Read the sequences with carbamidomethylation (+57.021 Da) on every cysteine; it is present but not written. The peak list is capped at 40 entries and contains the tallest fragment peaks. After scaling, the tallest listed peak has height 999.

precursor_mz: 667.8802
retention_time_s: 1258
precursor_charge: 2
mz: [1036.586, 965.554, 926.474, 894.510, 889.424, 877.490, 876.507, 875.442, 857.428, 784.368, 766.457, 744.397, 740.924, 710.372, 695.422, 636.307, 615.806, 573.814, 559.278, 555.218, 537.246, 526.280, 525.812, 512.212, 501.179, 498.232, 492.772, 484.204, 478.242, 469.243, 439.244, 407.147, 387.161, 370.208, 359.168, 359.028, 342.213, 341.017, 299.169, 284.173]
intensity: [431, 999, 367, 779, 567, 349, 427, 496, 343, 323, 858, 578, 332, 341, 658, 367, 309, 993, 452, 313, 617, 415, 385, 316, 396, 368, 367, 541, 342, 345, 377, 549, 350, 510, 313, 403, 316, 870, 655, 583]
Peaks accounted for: y(2) (284.173), b(3) (299.169), a(4) (342.213), b(4) (370.208), y(8)-NH3++ (439.244), y(6) (695.422), y(7) (766.457), y(8)-NH3 (877.490), y(8) (894.510), y(9) (965.554), y(10) (1036.586)
Best hit: AVQAAQAAVLQHK
Match probability: 99%
Modified residues: none
Error: -0.6 ppm
Matched intensity: 34%
Cleavages seen: 6 of 12
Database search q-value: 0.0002
Precursor neutral mass: 1333.746 Da

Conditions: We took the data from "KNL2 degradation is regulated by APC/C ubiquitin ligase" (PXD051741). Derived from Arabidopsis thaliana. Experimental condition: extract: IgG bead affinity purification, in-gel tryptic digest. Protease used: trypsin. The instrument used was maXis.